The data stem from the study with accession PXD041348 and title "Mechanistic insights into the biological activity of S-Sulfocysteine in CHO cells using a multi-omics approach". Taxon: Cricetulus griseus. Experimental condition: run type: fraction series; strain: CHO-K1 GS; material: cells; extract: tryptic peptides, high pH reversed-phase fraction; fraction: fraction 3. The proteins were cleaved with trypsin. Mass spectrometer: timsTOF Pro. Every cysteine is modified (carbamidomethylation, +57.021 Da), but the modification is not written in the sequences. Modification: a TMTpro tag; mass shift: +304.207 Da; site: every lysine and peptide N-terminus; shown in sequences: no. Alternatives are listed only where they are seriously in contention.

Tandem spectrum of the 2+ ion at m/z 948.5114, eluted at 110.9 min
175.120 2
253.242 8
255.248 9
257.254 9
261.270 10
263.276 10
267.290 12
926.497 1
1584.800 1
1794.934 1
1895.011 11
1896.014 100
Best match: DNATLLTQVQTTMR (60%)
Observed mass: 1895.008 Da
Ion assignments: 1896.014 prec, 175.120 y(1)